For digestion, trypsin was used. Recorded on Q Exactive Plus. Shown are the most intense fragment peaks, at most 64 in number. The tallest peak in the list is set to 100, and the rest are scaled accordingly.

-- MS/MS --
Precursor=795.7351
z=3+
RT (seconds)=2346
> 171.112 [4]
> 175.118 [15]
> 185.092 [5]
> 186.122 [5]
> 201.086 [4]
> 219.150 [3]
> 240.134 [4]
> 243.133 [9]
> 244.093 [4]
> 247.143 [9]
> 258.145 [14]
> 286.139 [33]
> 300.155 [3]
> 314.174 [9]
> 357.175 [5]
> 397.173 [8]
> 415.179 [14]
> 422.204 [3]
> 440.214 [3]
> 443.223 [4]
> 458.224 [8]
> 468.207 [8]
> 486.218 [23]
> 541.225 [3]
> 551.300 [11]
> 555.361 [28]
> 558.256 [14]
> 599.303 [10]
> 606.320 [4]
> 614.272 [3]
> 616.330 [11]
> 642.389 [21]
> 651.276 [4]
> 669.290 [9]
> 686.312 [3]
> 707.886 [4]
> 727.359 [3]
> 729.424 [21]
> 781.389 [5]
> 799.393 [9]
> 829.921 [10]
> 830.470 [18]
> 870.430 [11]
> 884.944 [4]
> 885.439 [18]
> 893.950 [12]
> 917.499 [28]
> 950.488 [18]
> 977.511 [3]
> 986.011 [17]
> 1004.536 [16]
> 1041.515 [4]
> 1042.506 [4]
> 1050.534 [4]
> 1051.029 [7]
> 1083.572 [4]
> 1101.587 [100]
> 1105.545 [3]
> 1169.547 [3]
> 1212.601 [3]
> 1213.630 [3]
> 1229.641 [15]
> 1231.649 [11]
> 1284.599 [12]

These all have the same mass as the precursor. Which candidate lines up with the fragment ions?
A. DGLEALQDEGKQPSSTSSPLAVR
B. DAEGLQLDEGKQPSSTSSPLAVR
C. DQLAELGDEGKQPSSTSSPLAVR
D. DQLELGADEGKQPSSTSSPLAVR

The answer is A. In terms of matched b and y ions, the counts are 22 for A, 17 for B, 16 for C and 20 for D.

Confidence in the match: 0.99
Explained peaks: 171.11 [GL internal]; 175.12 [y1]; 185.09 [PS internal]; 186.12 [GK internal]; 201.09 [EA internal]; 243.13 [LE internal]; 244.09 [QD internal]; 258.15 [a3]; 286.14 [b3]; 300.16 [GLE internal]; 357.18 [LQD internal]; 397.17 [b4-H2O]; 415.18 [b4]; 443.22 [EGKQ internal]; 458.22 [a5]; 468.21 [b5-H2O]; 486.22 [b5]; 551.30 [y11^2]; 555.36 [y5]; 599.30 [b6]; 606.32 [y12-H2O^2]; 642.39 [y6]; 707.89 [y14^2]; 727.36 [b7]; 729.42 [y7]; 829.92 [y16^2]; 830.47 [y8]; 884.94 [y17-H2O^2]; 885.44 [y17-NH3^2]; 893.95 [y17^2]; 917.50 [y9]; 950.49 [y18^2]; 986.01 [y19^2]; 1004.54 [y10]; 1041.52 [y20-H2O^2]; 1050.53 [y20^2]; 1051.03 [y20^2 iso1]; 1083.57 [y11-H2O]; 1101.59 [y11]; 1212.60 [y12-NH3]; 1229.64 [y12]; 1284.60 [b12]